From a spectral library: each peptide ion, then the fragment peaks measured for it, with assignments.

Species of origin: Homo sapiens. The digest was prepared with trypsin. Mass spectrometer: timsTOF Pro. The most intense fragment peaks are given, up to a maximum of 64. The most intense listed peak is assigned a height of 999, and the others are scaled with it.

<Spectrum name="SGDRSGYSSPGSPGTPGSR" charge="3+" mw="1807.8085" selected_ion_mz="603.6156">
<Mz>307.130 311.133 327.174 379.693 416.179 416.229 431.683 440.190 482.711 500.249 508.216 512.733 517.276 526.230 528.744 547.224 547.247 552.229 555.743 556.286 561.938 570.247 574.295 585.940 597.605 597.947 598.961 653.331 654.338 671.348 672.381 695.312 696.316 716.293 716.313 723.305 740.370 748.847 758.381 782.335 785.871 786.354 792.334 797.394 810.336 811.345 815.401 816.428 817.374 867.355 869.377 879.358 879.415 894.449 897.370 899.361 912.456 999.483 1038.351 1051.448 1053.451 1119.478 1138.475 1773.821</Mz>
<int>25 23 29 28 20 196 23 34 24 64 62 18 23 61 22 35 35 20 21 45 28 46 153 71 69 37 30 25 49 999 32 19 24 25 35 75 55 20 128 21 25 30 93 30 63 146 249 29 50 21 146 154 18 70 594 33 482 19 23 79 20 67 280 81</int>
<ion>"" "" "y7-H2O 2+" "y8 2+" "" "y4" "" "" "" "y11 2+" "" "" "y5" "b11 2+" "" "" "" "" "" "y6-H2O" "" "" "y6" "" "prec-H2O 3+" "" "" "y7-H2O" "" "y7" "" "a7" "" "" "" "b7" "y8-H2O" "" "y8" "" "" "" "b8-H2O" "y9-H2O" "b8" "" "y9" "" "" "" "a9" "b9-H2O" "" "y10-H2O" "b9" "" "y10" "y11" "" "b11" "" "" "b12" ""</ion>
</Spectrum>
Match confidence: 99%